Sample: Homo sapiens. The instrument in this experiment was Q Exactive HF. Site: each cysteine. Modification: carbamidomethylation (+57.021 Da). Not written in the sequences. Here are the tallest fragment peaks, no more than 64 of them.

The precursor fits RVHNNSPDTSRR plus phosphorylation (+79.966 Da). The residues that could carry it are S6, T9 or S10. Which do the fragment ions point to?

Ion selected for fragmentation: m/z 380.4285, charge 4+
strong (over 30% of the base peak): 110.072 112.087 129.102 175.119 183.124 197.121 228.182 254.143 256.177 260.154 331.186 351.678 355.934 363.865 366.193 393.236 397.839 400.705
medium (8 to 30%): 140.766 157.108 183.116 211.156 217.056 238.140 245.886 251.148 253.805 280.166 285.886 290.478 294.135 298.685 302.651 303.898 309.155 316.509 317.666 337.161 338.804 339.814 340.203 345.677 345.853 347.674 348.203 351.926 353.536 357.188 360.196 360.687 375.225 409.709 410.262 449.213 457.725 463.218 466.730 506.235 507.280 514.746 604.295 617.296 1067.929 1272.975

RVHNNS[Phospho]PDTSRR, modified at S6. Localization to S6 is in line with y4²⁺ at 260.154, y5²⁺ at 317.666 and y6²⁺ at 366.193; localization to T9 is not. A fit to y4²⁺ at 260.154, y5²⁺ at 317.666 and y6²⁺ at 366.193 is obtained with S6 and not with S10.

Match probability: 0.99
Peaks accounted for:
* 175.119 = y1
* 260.154 = y4²⁺
* 317.666 = y5²⁺
* 366.193 = y6²⁺
* 256.177 = b2
* 393.236 = b3
* 197.121 = b3²⁺
* 507.280 = b4
* 254.143 = b4²⁺
* 157.108 = y1-H2O
* 251.148 = y4-H2O²⁺
* 617.296 = y5-NH3
* 309.155 = y5-NH3²⁺
* 357.188 = y6-H2O²⁺
* 400.705 = y7-H3PO4²⁺
* 457.725 = y8-H3PO4²⁺
* 514.746 = y9-H3PO4²⁺
* 375.225 = b3-H2O
* 604.295 = b5-NH3
* 302.651 = b5-NH3²⁺
* 345.677 = b6-H3PO4²⁺
* 228.182 = a2
* 355.934 = parent-H3PO4⁴⁺
* 110.072 = imm. H
* 112.087 = imm. R-NH3